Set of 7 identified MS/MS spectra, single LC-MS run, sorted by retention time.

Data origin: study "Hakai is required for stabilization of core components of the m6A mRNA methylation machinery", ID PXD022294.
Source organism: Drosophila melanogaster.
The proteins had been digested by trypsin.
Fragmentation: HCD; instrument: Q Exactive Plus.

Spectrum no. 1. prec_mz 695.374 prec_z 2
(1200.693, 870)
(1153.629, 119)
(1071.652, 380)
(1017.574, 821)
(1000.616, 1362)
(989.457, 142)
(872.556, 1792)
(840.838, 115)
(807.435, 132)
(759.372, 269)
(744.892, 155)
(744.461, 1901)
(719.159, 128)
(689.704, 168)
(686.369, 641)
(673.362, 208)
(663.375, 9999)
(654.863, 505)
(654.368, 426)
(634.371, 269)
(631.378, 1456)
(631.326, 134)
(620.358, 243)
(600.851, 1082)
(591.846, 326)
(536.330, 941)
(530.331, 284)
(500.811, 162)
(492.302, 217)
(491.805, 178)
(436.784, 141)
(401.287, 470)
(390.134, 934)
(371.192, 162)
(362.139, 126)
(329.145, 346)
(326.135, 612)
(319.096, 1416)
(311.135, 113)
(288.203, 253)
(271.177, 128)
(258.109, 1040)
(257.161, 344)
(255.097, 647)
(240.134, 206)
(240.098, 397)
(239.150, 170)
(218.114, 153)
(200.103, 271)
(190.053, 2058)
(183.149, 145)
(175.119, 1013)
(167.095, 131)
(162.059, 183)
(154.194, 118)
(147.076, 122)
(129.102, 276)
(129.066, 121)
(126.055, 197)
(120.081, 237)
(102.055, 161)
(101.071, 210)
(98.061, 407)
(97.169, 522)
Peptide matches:
#1 (+42.01)-M(+15.99)EAQKLTELLR (secure, 99%)
Mods: acetylation on the N-terminus and oxidation on M1; Protein: GH01576p (msk, Q86NK4)
Ions assigned:
(1200.693, 870) y10
(1153.629, 119) n/a
(1071.652, 380) y9
(1017.574, 821) n/a
(1000.616, 1362) y8
(989.457, 142) b8
(872.556, 1792) y7
(840.838, 115) n/a
(807.435, 132) n/a
(759.372, 269) b6
(744.892, 155) n/a
(744.461, 1901) y6
(719.159, 128) n/a
(689.704, 168) n/a
(686.369, 641) precursor-H2O^2
(673.362, 208) n/a
(663.375, 9999) precursor-CH4SO^2
(654.863, 505) n/a
(654.368, 426) n/a
(634.371, 269) n/a
(631.378, 1456) y5
(631.326, 134) n/a
(620.358, 243) n/a
(600.851, 1082) y10^2
(591.846, 326) y10-H2O^2
(536.330, 941) y9^2
(530.331, 284) y4
(500.811, 162) y8^2
(492.302, 217) y8-NH3^2
(491.805, 178) y8-H2O^2
(436.784, 141) y7^2
(401.287, 470) y3
(390.134, 934) b3
(371.192, 162) n/a
(362.139, 126) a3
(329.145, 346) int. EAQ
(326.135, 612) b3-CH4SO
(319.096, 1416) b2
(311.135, 113) int. EAQ-H2O
(288.203, 253) y2
(271.177, 128) y2-NH3
(258.109, 1040) n/a
(257.161, 344) int. QK
(255.097, 647) b2-CH4SO
(240.134, 206) n/a
(240.098, 397) n/a
(239.150, 170) n/a
(218.114, 153) n/a
(200.103, 271) int. AQ
(190.053, 2058) b1
(183.149, 145) n/a
(175.119, 1013) y1
(167.095, 131) n/a
(162.059, 183) a1
(154.194, 118) n/a
(147.076, 122) n/a
(129.102, 276) n/a
(129.066, 121) n/a
(126.055, 197) n/a
(120.081, 237) n/a
(102.055, 161) immonium E
(101.071, 210) immonium Q
(98.061, 407) n/a
(97.169, 522) n/a

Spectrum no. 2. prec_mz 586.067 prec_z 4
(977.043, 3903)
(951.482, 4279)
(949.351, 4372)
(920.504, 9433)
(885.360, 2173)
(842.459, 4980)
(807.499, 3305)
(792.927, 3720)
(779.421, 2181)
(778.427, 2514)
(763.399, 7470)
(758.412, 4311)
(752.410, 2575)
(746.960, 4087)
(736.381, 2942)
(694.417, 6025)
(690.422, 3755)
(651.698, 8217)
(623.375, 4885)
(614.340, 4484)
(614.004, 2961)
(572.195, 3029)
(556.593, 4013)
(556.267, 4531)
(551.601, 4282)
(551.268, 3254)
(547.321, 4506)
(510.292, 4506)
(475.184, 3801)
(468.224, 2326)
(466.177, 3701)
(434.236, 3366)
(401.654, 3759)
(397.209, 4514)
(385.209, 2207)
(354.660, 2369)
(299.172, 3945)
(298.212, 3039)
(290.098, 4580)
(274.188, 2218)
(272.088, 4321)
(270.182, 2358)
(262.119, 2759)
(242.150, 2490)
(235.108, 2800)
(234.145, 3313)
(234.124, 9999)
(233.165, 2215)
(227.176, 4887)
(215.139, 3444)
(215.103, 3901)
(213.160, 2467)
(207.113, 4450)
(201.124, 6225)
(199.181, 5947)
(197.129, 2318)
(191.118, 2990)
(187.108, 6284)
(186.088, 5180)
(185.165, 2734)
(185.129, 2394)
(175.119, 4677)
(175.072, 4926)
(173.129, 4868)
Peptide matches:
#1 SSDVLGVVLKDSLHQPQYVEK (probable, 90%)
Mods: none; Protein: Probable ubiquitin carboxyl-terminal hydrolase FAF (faf, P55824)
Ions assigned:
(977.043, 3903) y17^2
(951.482, 4279) n/a
(949.351, 4372) n/a
(920.504, 9433) y16^2
(885.360, 2173) n/a
(842.459, 4980) y14^2
(807.499, 3305) n/a
(792.927, 3720) y13^2
(779.421, 2181) n/a
(778.427, 2514) n/a
(763.399, 7470) y6
(758.412, 4311) n/a
(752.410, 2575) n/a
(746.960, 4087) n/a
(736.381, 2942) y12^2
(694.417, 6025) n/a
(690.422, 3755) n/a
(651.698, 8217) y17^3
(623.375, 4885) n/a
(614.340, 4484) y16^3 13C
(614.004, 2961) y16^3
(572.195, 3029) n/a
(556.593, 4013) n/a
(556.267, 4531) n/a
(551.601, 4282) n/a
(551.268, 3254) n/a
(547.321, 4506) n/a
(510.292, 4506) n/a
(475.184, 3801) n/a
(468.224, 2326) n/a
(466.177, 3701) n/a
(434.236, 3366) n/a
(401.654, 3759) n/a
(397.209, 4514) n/a
(385.209, 2207) int. DVLG
(354.660, 2369) n/a
(299.172, 3945) n/a
(298.212, 3039) n/a
(290.098, 4580) b3
(274.188, 2218) n/a
(272.088, 4321) b3-H2O
(270.182, 2358) int. VLG
(262.119, 2759) n/a
(242.150, 2490) n/a
(235.108, 2800) n/a
(234.145, 3313) n/a
(234.124, 9999) n/a
(233.165, 2215) n/a
(227.176, 4887) n/a
(215.139, 3444) n/a
(215.103, 3901) n/a
(213.160, 2467) n/a
(207.113, 4450) n/a
(201.124, 6225) n/a
(199.181, 5947) n/a
(197.129, 2318) n/a
(191.118, 2990) n/a
(187.108, 6284) n/a
(186.088, 5180) n/a
(185.165, 2734) n/a
(185.129, 2394) n/a
(175.119, 4677) n/a
(175.072, 4926) b2
(173.129, 4868) n/a

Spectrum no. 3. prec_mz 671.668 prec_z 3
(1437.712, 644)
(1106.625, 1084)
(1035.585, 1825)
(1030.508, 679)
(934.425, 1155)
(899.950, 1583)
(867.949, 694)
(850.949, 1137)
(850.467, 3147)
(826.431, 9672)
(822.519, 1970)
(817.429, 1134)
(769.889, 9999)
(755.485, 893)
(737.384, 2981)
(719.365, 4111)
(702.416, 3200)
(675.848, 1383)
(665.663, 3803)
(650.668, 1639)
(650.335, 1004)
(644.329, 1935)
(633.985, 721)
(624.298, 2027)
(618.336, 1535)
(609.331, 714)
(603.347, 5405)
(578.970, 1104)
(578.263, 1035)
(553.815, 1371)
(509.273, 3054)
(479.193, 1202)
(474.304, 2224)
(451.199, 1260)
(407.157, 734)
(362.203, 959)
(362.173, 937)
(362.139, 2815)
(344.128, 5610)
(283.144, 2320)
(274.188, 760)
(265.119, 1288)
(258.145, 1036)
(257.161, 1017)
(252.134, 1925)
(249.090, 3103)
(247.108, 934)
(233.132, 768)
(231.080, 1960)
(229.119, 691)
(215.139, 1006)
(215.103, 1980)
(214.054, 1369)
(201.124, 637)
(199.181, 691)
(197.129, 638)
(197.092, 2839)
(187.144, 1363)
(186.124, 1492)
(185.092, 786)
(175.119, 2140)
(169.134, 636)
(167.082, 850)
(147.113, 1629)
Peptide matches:
#1 (+42.01)-ATM(+15.99)LTSDEAGKLLDFSQK (secure, 99%)
Mods: acetylation on the N-terminus and oxidation on M3; Protein: Exportin-1 (emb, Q9TVM2)
Ions assigned:
(1437.712, 644) y13
(1106.625, 1084) y10
(1035.585, 1825) y9
(1030.508, 679) n/a
(934.425, 1155) n/a
(899.950, 1583) y16^2
(867.949, 694) y16-CH4SO^2
(850.949, 1137) n/a
(850.467, 3147) y7
(826.431, 9672) y15^2
(822.519, 1970) n/a
(817.429, 1134) y15-H2O^2
(769.889, 9999) y14^2
(755.485, 893) n/a
(737.384, 2981) y6
(719.365, 4111) y13^2
(702.416, 3200) n/a
(675.848, 1383) y12^2
(665.663, 3803) precursor-H2O^3
(650.668, 1639) precursor-CH4SO^3 13C
(650.335, 1004) precursor-CH4SO^3
(644.329, 1935) n/a
(633.985, 721) y17^3
(624.298, 2027) y5
(618.336, 1535) y11^2
(609.331, 714) y11-H2O^2
(603.347, 5405) n/a
(578.970, 1104) n/a
(578.263, 1035) n/a
(553.815, 1371) y10^2
(509.273, 3054) y4
(479.193, 1202) n/a
(474.304, 2224) n/a
(451.199, 1260) n/a
(407.157, 734) n/a
(362.203, 959) y3
(362.173, 937) int. TM(+15.99)L
(362.139, 2815) b3
(344.128, 5610) b3-H2O
(283.144, 2320) n/a
(274.188, 760) n/a
(265.119, 1288) n/a
(258.145, 1036) y2-NH3
(257.161, 1017) y2-H2O
(252.134, 1925) n/a
(249.090, 3103) int. TM(+15.99)
(247.108, 934) n/a
(233.132, 768) n/a
(231.080, 1960) int. TM(+15.99)-H2O
(229.119, 691) int. LD
(215.139, 1006) int. LT
(215.103, 1980) b2
(214.054, 1369) n/a
(201.124, 637) int. LD-CO
(199.181, 691) n/a
(197.129, 638) int. LT-H2O
(197.092, 2839) b2-H2O
(187.144, 1363) int. LT-CO
(186.124, 1492) int. GK
(185.092, 786) n/a
(175.119, 2140) n/a
(169.134, 636) n/a
(167.082, 850) n/a
(147.113, 1629) y1

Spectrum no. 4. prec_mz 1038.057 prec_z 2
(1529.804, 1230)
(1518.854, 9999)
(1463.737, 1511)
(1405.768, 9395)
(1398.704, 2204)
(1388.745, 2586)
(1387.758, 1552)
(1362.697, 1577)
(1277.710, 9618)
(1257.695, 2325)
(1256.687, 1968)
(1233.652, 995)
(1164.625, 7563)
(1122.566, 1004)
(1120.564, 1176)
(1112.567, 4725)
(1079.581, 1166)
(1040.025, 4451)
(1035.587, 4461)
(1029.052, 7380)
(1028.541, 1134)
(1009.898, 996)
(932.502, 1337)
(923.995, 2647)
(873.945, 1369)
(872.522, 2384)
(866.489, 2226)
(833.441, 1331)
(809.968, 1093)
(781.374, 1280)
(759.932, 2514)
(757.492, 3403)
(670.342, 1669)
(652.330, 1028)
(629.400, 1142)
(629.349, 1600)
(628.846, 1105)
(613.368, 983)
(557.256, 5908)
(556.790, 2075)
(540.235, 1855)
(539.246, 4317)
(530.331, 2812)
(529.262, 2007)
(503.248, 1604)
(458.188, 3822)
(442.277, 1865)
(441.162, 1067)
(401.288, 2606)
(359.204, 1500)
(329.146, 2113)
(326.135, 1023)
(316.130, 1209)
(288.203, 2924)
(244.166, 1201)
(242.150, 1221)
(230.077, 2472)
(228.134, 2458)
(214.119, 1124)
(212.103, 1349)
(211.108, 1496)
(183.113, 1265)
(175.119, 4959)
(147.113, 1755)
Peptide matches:
#1 EVDNVLQLEYDKVEILR (secure, 99%)
Mods: none
Ions assigned:
(1529.804, 1230) n/a
(1518.854, 9999) y12
(1463.737, 1511) n/a
(1405.768, 9395) y11
(1398.704, 2204) n/a
(1388.745, 2586) y11-NH3
(1387.758, 1552) y11-H2O
(1362.697, 1577) n/a
(1277.710, 9618) y10
(1257.695, 2325) n/a
(1256.687, 1968) n/a
(1233.652, 995) n/a
(1164.625, 7563) y9
(1122.566, 1004) n/a
(1120.564, 1176) n/a
(1112.567, 4725) n/a
(1079.581, 1166) n/a
(1040.025, 4451) n/a
(1035.587, 4461) y8
(1029.052, 7380) precursor-H2O^2
(1028.541, 1134) n/a
(1009.898, 996) n/a
(932.502, 1337) n/a
(923.995, 2647) y15^2
(873.945, 1369) n/a
(872.522, 2384) y7
(866.489, 2226) y14^2
(833.441, 1331) n/a
(809.968, 1093) n/a
(781.374, 1280) b7-NH3
(759.932, 2514) y12^2
(757.492, 3403) y6
(670.342, 1669) b6
(652.330, 1028) b6-H2O
(629.400, 1142) y5
(629.349, 1600) n/a
(628.846, 1105) n/a
(613.368, 983) n/a
(557.256, 5908) b5
(556.790, 2075) n/a
(540.235, 1855) b5-NH3
(539.246, 4317) b5-H2O
(530.331, 2812) y4
(529.262, 2007) a5
(503.248, 1604) n/a
(458.188, 3822) b4
(442.277, 1865) n/a
(441.162, 1067) b4-NH3
(401.288, 2606) y3
(359.204, 1500) n/a
(329.146, 2113) int. VDN
(326.135, 1023) b3-H2O
(316.130, 1209) n/a
(288.203, 2924) y2
(244.166, 1201) n/a
(242.150, 1221) int. LQ
(230.077, 2472) int. DN
(228.134, 2458) n/a
(214.119, 1124) int. NV
(212.103, 1349) n/a
(211.108, 1496) b2-H2O
(183.113, 1265) n/a
(175.119, 4959) y1
(147.113, 1755) n/a

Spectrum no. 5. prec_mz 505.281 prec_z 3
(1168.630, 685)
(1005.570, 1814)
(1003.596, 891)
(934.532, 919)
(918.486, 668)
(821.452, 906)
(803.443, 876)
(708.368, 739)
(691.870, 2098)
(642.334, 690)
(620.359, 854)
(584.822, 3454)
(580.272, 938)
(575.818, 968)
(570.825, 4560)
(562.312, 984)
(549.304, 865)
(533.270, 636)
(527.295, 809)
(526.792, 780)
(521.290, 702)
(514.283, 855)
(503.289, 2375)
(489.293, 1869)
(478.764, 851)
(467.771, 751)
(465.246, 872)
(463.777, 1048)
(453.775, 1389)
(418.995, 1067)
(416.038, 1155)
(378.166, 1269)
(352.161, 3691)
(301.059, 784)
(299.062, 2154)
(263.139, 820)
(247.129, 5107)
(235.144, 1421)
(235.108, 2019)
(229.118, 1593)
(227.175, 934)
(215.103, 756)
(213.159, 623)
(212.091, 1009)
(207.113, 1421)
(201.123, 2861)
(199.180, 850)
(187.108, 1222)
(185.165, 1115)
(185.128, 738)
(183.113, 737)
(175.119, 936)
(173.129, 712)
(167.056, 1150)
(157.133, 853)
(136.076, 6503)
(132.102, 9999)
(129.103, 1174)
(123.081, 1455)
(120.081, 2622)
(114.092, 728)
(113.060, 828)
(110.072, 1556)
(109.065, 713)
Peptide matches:
#1 VDHIDKLLAYVDL (secure, 99%)
Mods: none; Protein: Nucleolar MIF4G domain-containing protein 1 homolog (CG9004, Q9W020)
Ions assigned:
(1168.630, 685) b10
(1005.570, 1814) b9
(1003.596, 891) n/a
(934.532, 919) b8
(918.486, 668) n/a
(821.452, 906) b7
(803.443, 876) b7-H2O
(708.368, 739) b6
(691.870, 2098) b12^2
(642.334, 690) n/a
(620.359, 854) n/a
(584.822, 3454) b10^2
(580.272, 938) b5
(575.818, 968) b10-H2O^2
(570.825, 4560) n/a
(562.312, 984) n/a
(549.304, 865) n/a
(533.270, 636) n/a
(527.295, 809) n/a
(526.792, 780) n/a
(521.290, 702) n/a
(514.283, 855) n/a
(503.289, 2375) b9^2
(489.293, 1869) n/a
(478.764, 851) n/a
(467.771, 751) b8^2
(465.246, 872) b4
(463.777, 1048) n/a
(453.775, 1389) n/a
(418.995, 1067) n/a
(416.038, 1155) n/a
(378.166, 1269) int. YVD
(352.161, 3691) b3
(301.059, 784) n/a
(299.062, 2154) n/a
(263.139, 820) int. YV
(247.129, 5107) y2
(235.144, 1421) int. YV-CO
(235.108, 2019) int. AY
(229.118, 1593) y2-H2O
(227.175, 934) int. LL
(215.103, 756) b2
(213.159, 623) n/a
(212.091, 1009) n/a
(207.113, 1421) int. AY-CO
(201.123, 2861) n/a
(199.180, 850) int. LL-CO
(187.108, 1222) a2
(185.165, 1115) n/a
(185.128, 738) int. LA
(183.113, 737) n/a
(175.119, 936) n/a
(173.129, 712) n/a
(167.056, 1150) n/a
(157.133, 853) int. LA-CO
(136.076, 6503) immonium Y
(132.102, 9999) y1
(129.103, 1174) n/a
(123.081, 1455) n/a
(120.081, 2622) n/a
(114.092, 728) y1-H2O
(113.060, 828) n/a
(110.072, 1556) immonium H
(109.065, 713) n/a

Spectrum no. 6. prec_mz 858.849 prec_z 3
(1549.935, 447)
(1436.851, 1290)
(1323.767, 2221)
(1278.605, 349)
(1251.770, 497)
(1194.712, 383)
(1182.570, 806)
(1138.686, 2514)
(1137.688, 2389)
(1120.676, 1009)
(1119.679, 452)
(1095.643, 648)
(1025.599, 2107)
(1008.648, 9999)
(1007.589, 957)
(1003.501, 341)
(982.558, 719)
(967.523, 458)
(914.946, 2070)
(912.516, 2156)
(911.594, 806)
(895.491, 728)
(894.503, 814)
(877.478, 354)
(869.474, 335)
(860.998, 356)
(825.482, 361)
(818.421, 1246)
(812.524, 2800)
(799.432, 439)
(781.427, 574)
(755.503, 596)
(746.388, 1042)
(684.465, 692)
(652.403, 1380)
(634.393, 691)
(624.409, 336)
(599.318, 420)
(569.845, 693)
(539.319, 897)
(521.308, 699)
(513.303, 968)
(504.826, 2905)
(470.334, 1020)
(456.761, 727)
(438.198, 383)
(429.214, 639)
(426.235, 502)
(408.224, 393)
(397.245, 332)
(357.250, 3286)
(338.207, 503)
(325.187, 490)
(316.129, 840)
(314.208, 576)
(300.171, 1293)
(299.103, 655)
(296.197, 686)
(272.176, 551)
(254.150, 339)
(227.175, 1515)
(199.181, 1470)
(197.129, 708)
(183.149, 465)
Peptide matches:
#1 ILSLTAANQLILWEPVGATLLPIK (secure, 99%)
Mods: none; Protein: Lethal(2) giant larvae protein (l(2)gl, P08111)
Ions assigned:
(1549.935, 447) y14
(1436.851, 1290) y13
(1323.767, 2221) y12
(1278.605, 349) n/a
(1251.770, 497) b12
(1194.712, 383) n/a
(1182.570, 806) n/a
(1138.686, 2514) b11
(1137.688, 2389) y11
(1120.676, 1009) b11-H2O
(1119.679, 452) y11-H2O
(1095.643, 648) n/a
(1025.599, 2107) b10
(1008.648, 9999) y10
(1007.589, 957) b10-H2O
(1003.501, 341) n/a
(982.558, 719) n/a
(967.523, 458) n/a
(914.946, 2070) n/a
(912.516, 2156) b9
(911.594, 806) y9
(895.491, 728) b9-NH3
(894.503, 814) b9-H2O
(877.478, 354) n/a
(869.474, 335) n/a
(860.998, 356) n/a
(825.482, 361) n/a
(818.421, 1246) n/a
(812.524, 2800) y8
(799.432, 439) n/a
(781.427, 574) n/a
(755.503, 596) y7
(746.388, 1042) n/a
(684.465, 692) y6
(652.403, 1380) b7-H2O
(634.393, 691) n/a
(624.409, 336) n/a
(599.318, 420) n/a
(569.845, 693) n/a
(539.319, 897) int. PVGATL
(521.308, 699) n/a
(513.303, 968) n/a
(504.826, 2905) y10^2
(470.334, 1020) y4
(456.761, 727) n/a
(438.198, 383) n/a
(429.214, 639) int. LWE
(426.235, 502) int. PVGAT
(408.224, 393) n/a
(397.245, 332) n/a
(357.250, 3286) y3
(338.207, 503) n/a
(325.187, 490) int. PVGA
(316.129, 840) int. WE
(314.208, 576) b3
(300.171, 1293) int. LW
(299.103, 655) n/a
(296.197, 686) b3-H2O
(272.176, 551) int. LW-CO
(254.150, 339) int. PVG
(227.175, 1515) b2
(199.181, 1470) a2
(197.129, 708) int. PV
(183.149, 465) n/a
Looks chimeric with: NEGIVKDIILVAQGEM(+15.99)ALEEFLK, charge 3, m/z 859.13; its peaks: 869.474 (b8), 982.558 (b9), 1095.643 (b10), 1182.570 (y10), 1194.712 (b11)

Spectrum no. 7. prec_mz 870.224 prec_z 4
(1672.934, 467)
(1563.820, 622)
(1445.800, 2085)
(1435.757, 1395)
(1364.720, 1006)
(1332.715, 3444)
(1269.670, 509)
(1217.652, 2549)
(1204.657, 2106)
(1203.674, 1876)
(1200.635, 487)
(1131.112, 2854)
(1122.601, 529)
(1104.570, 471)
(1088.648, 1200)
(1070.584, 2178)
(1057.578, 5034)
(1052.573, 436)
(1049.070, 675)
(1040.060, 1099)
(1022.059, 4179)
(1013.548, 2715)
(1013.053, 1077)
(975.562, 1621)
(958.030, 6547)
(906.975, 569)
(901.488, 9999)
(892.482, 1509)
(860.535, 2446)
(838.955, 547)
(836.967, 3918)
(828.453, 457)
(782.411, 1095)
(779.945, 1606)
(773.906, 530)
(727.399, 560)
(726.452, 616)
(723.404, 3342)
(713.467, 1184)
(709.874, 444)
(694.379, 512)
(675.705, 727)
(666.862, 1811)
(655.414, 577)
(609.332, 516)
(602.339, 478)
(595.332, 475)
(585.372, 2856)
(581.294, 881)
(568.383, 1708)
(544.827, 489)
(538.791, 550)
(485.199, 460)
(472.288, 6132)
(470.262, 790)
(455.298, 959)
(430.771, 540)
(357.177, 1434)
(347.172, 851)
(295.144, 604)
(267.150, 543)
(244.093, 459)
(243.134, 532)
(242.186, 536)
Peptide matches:
#1 LKNVLSANTEFFAQIENLIEDIDFKLPVTR (secure, 99%)
Mods: none
Ions assigned:
(1672.934, 467) y14
(1563.820, 622) b14
(1445.800, 2085) y12
(1435.757, 1395) b13
(1364.720, 1006) b12
(1332.715, 3444) y11
(1269.670, 509) n/a
(1217.652, 2549) b11
(1204.657, 2106) y20^2
(1203.674, 1876) y10
(1200.635, 487) b11-NH3
(1131.112, 2854) y19^2
(1122.601, 529) y19-NH3^2
(1104.570, 471) n/a
(1088.648, 1200) y9
(1070.584, 2178) b10
(1057.578, 5034) y18^2
(1052.573, 436) b10-H2O
(1049.070, 675) y18-NH3^2
(1040.060, 1099) n/a
(1022.059, 4179) y17^2
(1013.548, 2715) y17-NH3^2
(1013.053, 1077) y17-H2O^2
(975.562, 1621) y8
(958.030, 6547) y16^2
(906.975, 569) n/a
(901.488, 9999) y15^2
(892.482, 1509) y15-H2O^2
(860.535, 2446) y7
(838.955, 547) b15^2
(836.967, 3918) y14^2
(828.453, 457) y14-NH3^2
(782.411, 1095) b14^2
(779.945, 1606) y13^2
(773.906, 530) b14-NH3^2
(727.399, 560) n/a
(726.452, 616) b7
(723.404, 3342) y12^2
(713.467, 1184) y6
(709.874, 444) b13-NH3^2
(694.379, 512) n/a
(675.705, 727) n/a
(666.862, 1811) y11^2
(655.414, 577) b6
(609.332, 516) b11^2
(602.339, 478) y10^2
(595.332, 475) n/a
(585.372, 2856) y5
(581.294, 881) n/a
(568.383, 1708) b5
(544.827, 489) y9^2
(538.791, 550) n/a
(485.199, 460) n/a
(472.288, 6132) y4
(470.262, 790) int. IENL
(455.298, 959) b4
(430.771, 540) y7^2
(357.177, 1434) int. IEN
(347.172, 851) int. FAQ
(295.144, 604) int. FF
(267.150, 543) int. FF-CO
(244.093, 459) int. EN
(243.134, 532) int. IE
(242.186, 536) b2